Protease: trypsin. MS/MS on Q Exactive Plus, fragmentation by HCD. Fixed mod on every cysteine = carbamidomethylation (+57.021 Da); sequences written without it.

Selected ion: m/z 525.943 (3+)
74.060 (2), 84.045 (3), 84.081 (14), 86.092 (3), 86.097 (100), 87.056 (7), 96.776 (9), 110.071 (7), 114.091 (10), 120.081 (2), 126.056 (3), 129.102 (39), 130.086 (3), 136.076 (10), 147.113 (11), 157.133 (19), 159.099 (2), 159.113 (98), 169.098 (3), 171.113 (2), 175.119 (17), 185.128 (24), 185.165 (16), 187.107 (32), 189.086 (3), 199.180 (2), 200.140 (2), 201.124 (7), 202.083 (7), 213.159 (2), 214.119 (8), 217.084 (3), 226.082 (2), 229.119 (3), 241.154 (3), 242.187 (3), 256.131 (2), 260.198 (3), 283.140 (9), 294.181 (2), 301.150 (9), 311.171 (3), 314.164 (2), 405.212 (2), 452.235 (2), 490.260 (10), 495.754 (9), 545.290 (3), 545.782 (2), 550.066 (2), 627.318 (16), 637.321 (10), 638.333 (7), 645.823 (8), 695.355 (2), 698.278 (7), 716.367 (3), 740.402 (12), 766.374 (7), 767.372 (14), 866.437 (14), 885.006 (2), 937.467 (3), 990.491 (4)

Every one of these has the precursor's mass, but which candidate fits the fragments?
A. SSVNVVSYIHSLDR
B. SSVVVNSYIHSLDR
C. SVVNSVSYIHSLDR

Answer: C, SVVNSVSYIHSLDR.

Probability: 0.99
Matched peaks:
- imm(L/I), 86.097
- imm(N), 87.056
- imm(H), 110.071
- imm(Y), 136.076
- a2, 159.113
- b2-H2O, 169.098
- y1, 175.119
- b2, 187.107
- internal SL, 201.124
- internal NS, 202.083
- internal VN, 214.119
- internal LD, 229.119
- internal VNS-H2O, 283.140
- internal VNS, 301.150
- y5(2+), 314.164
- y7(2+), 452.235
- y4, 490.260
- y8(2+), 495.754
- y9(2+), 545.290
- y5, 627.318
- y11(2+), 645.823
- y12(2+), 695.355
- y6, 740.402
- y8, 990.491